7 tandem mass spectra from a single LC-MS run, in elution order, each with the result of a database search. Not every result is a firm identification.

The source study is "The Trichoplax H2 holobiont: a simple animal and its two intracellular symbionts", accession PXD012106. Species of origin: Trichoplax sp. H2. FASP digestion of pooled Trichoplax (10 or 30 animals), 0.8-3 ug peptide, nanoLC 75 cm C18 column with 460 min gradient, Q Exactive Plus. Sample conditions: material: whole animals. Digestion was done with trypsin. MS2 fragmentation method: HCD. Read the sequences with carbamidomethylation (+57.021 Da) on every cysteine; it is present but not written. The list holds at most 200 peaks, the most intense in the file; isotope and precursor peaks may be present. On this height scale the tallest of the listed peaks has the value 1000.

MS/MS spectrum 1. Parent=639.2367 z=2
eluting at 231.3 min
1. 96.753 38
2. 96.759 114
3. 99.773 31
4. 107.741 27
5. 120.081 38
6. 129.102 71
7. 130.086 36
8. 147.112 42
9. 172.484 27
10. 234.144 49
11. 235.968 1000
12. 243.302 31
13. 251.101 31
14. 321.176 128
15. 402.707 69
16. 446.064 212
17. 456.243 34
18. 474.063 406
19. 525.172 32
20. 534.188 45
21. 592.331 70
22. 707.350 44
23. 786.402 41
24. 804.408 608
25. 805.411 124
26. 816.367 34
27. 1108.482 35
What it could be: no reliable match
Neutral mass: 1276.459 Da

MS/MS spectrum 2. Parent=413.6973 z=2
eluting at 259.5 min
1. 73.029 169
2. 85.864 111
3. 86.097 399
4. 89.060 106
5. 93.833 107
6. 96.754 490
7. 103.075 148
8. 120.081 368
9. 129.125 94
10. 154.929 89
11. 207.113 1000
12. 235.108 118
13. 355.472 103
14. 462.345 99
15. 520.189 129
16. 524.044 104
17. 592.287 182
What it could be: not identified
Neutral mass: 825.380 Da

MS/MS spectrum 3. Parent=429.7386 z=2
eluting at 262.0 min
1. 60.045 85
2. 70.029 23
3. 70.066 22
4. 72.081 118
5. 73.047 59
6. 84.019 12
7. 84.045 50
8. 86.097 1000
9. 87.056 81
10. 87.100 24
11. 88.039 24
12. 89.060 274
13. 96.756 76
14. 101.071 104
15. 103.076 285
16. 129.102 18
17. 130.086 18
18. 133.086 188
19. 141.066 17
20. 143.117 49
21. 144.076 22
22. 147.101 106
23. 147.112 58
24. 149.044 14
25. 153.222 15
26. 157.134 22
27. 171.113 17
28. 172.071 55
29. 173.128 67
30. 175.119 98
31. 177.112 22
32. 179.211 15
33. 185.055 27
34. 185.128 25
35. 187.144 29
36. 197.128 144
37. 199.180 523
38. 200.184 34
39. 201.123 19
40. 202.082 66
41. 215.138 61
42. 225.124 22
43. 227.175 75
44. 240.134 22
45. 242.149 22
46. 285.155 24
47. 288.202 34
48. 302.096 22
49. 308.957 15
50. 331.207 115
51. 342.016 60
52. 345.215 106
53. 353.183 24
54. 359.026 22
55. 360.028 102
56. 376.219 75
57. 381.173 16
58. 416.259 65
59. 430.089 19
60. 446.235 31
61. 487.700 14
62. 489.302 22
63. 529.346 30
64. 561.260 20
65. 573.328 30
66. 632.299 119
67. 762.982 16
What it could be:
1) LIADDVGR | weak
Neutral mass: 857.463 Da
Fragment ions:
imm L/I: 86.097
a_2: 199.180
y_6: 632.299
imm V: 72.081
y_3: 331.207
y_1: 175.119
b_2: 227.175
a_2 isotope: 200.184
y_4: 446.235
internal-IA: 185.128
imm L/I isotope: 87.100
imm D: 88.039
internal-ADD: 302.096
internal-IA-CO: 157.134
y_5: 561.260

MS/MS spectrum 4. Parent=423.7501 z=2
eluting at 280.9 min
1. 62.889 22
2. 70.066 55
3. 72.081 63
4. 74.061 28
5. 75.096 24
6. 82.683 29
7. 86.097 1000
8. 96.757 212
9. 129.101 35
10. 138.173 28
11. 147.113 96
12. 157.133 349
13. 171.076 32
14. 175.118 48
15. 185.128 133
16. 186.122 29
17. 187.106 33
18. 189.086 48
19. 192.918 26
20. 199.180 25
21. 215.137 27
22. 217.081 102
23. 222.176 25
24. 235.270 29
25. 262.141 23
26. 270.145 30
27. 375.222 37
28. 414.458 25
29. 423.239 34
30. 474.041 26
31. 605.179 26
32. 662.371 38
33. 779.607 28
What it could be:
1) LATSVLDK | weak
Neutral mass: 845.486 Da
Fragment ions:
imm L/I: 86.097
a_2: 157.133
b_2: 185.128
y_1: 147.113
imm V: 72.081
internal-TS: 189.086
y_6: 662.371
y_3: 375.222
y_1-H2O: 129.101
internal-SV: 187.106
internal-TS-H2O: 171.076
imm T: 74.061
y_2: 262.141

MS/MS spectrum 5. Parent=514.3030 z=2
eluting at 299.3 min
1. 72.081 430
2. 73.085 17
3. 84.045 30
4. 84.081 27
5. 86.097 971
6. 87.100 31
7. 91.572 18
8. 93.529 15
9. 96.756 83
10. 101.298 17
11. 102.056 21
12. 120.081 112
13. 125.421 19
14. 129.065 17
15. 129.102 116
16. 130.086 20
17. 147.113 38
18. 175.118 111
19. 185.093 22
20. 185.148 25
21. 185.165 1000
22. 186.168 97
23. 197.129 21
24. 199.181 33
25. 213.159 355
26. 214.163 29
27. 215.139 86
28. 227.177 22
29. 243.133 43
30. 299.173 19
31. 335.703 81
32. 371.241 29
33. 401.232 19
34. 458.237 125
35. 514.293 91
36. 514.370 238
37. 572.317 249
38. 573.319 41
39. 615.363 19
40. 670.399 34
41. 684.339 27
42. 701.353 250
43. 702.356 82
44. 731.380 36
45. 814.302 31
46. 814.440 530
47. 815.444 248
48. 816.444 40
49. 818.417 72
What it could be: unassigned
Neutral mass: 1026.591 Da

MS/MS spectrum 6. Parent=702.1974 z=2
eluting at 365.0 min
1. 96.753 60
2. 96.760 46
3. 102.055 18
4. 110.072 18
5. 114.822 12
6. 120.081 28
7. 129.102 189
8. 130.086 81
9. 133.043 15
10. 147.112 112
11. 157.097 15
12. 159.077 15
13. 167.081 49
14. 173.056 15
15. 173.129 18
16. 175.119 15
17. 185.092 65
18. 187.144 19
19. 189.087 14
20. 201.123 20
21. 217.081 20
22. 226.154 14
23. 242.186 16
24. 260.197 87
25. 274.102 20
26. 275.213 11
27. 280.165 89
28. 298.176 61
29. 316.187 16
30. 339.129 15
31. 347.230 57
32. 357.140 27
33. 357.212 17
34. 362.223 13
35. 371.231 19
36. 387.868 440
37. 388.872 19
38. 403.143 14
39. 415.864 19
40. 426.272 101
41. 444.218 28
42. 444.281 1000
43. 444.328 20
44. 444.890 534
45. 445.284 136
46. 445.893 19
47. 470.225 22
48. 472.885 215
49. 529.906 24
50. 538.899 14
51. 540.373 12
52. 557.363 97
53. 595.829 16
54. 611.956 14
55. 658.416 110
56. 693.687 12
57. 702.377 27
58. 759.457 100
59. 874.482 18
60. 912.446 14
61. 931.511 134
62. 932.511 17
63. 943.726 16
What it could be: unassigned
Neutral mass: 1402.380 Da

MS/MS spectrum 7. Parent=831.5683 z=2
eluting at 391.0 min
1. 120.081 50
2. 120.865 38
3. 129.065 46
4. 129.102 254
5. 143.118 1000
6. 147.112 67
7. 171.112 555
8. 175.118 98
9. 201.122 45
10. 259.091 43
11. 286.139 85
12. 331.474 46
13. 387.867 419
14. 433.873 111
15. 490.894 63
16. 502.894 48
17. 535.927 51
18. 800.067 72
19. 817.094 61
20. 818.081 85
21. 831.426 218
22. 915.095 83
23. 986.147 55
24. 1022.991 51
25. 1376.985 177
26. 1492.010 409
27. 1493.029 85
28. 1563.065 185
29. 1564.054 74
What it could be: unidentified
Neutral mass: 1661.122 Da